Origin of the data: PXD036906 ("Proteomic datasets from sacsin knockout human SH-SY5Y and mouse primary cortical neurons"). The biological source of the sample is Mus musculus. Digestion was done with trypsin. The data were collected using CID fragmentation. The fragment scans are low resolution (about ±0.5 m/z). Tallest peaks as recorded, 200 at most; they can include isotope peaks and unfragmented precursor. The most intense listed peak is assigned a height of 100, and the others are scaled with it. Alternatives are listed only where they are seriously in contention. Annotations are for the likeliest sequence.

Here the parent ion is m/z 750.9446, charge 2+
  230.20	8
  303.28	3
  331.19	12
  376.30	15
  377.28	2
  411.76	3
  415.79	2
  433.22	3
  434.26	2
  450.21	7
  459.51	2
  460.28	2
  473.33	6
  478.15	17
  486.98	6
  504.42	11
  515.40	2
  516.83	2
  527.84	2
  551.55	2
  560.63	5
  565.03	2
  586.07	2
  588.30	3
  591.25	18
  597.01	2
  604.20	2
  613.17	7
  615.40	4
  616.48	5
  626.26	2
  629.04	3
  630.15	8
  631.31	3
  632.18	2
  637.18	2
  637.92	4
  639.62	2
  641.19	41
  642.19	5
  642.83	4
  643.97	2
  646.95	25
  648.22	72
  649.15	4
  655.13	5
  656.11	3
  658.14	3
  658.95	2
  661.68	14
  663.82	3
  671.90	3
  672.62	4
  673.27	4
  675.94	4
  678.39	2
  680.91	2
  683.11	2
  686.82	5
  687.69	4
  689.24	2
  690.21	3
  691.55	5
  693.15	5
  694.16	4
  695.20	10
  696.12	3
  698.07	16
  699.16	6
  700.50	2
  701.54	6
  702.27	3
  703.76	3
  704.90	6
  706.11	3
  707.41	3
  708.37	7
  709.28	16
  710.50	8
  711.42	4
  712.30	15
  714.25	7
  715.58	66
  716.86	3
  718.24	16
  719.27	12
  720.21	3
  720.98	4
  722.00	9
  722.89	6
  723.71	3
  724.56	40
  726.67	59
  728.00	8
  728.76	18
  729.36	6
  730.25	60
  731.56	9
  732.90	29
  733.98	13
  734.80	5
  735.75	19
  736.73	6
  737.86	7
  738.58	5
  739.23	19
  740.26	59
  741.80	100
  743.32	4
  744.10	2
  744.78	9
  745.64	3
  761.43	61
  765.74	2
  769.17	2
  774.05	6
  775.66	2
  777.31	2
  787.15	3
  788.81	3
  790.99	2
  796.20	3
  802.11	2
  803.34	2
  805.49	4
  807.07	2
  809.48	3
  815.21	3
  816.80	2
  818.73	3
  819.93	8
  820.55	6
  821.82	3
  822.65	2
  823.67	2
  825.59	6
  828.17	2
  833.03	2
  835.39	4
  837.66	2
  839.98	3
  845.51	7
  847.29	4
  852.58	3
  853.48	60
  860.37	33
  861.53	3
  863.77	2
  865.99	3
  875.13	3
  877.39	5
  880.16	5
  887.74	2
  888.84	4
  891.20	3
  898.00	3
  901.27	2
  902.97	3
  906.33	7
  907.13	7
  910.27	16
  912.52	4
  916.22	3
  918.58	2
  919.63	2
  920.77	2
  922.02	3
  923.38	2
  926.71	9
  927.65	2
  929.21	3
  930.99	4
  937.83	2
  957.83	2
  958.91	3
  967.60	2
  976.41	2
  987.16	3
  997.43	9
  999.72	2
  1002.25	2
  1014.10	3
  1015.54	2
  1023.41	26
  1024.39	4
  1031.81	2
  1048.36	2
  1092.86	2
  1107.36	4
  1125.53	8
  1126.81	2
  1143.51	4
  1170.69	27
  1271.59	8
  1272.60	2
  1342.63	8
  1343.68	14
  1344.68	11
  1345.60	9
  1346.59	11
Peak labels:
  376.30 y1
  591.25 y3
  648.22 y4
  761.43 y5
  860.37 y6
  1023.41 y7
  331.19 b1
  478.15 b2
  641.19 b3
  740.26 b4
  853.48 b5
  910.27 b6
  997.43 b7
  1125.53 b8
  630.15 y4-H2O
  743.32 y5-H2O
  835.39 b5-H2O
  450.21 a2
  613.17 a3
  712.30 a4
  741.80 parent-H2O 2+
  377.28 y1 isotope
  642.19 b3 isotope
  649.15 y4 isotope
  861.53 y6 isotope
  1024.39 y7 isotope
Best hit: [TMT6plex]-TFYVIGSQK[TMT6plex], near certain, 99%
Monoisotopic mass: 1499.8754 Da; Precursor error: -0.5 ppm; Intensity explained: 36%; Cleavages seen: 8 of 8; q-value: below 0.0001; Protein match: FERM domain-containing protein 3 (Frmd3, Q8BHD4); Protein positions: 270-278; Taxon: Mus musculus; Measured neutral mass: 1499.875 Da